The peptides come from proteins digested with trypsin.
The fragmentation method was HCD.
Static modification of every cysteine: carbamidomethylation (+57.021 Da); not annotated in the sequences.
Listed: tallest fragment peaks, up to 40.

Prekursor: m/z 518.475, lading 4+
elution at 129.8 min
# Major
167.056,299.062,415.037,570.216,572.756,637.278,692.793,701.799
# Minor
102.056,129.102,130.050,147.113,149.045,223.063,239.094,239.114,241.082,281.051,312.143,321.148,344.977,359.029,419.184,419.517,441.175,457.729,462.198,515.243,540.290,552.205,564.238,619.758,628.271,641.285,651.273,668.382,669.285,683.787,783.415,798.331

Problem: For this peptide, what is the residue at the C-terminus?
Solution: K = lysine.

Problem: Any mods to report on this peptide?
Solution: Yes. Present: deamidation on N3.

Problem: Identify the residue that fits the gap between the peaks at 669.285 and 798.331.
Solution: The peaks are 129.046 apart, matching glutamate (E) with residue mass 129.043.

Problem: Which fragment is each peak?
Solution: y1 = 147.11, y4 = 540.29, y5 = 668.38, y6 = 783.42, y7++ = 457.73, y8++ = 515.24, y9++ = 572.76, y10++ = 637.28, y11++ = 701.80, b2 = 239.11, b4 = 441.18, b5 = 570.22, b6 = 669.29, b7 = 798.33, y1-H2O = 129.10, y9-NH3++ = 564.24, y10-H2O++ = 628.27, y11-H2O++ = 692.79, b5-H2O = 552.21, b6-H2O = 651.27, a6 = 641.29, imm(E) = 102.06

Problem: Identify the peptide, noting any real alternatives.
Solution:
- THN[+0.9840]SEVEEDDMDKHQQK 99%

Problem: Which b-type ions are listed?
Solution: b2, b4, b5, b6 and b7.